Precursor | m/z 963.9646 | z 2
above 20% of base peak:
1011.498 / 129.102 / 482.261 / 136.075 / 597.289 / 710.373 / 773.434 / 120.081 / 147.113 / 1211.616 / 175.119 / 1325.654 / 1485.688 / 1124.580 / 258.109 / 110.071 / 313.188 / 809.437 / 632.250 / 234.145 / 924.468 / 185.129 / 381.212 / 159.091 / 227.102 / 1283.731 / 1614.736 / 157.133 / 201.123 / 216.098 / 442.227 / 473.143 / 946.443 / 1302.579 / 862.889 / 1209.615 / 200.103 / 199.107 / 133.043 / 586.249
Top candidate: LAQEC[Carbamidomethyl]NSLSDVLDTFSK (confidence 0.90)
Mods: carbamidomethylation on C5
Chemical formula: C81H131N21O31S
Calculated monoisotopic mass: 1925.9041 Da
Intensity explained: 69%
Precursor neutral mass: 1925.915 Da
Order not fixed by the main ion series: L1-A2
Peak identities: {"120.081": "Imm-F", "129.102": "y1-H2O+", "133.043": "Imm-C(cam)", "147.113": "y1+", "157.133": "a2+", "185.129": "b2+", "200.103": "internal AQ", "201.123": "internal SL", "234.145": "y2+", "258.109": "internal QE", "313.188": "b3+", "381.212": "y3+", "442.227": "b4+", "482.261": "y4+", "597.289": "y5+", "710.373": "y6+", "809.437": "y7+", "862.889": "y15-H2O++", "924.468": "y8+", "1011.498": "y9+", "1124.580": "y10+", "1211.616": "y11+", "1325.654": "y12+", "1485.688": "y13+", "1614.736": "y14+"}

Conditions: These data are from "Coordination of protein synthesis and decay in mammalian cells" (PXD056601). The specimen is from Mus musculus. enzyme=trypsin. Run on Orbitrap Exploris 480, fragmented with HCD.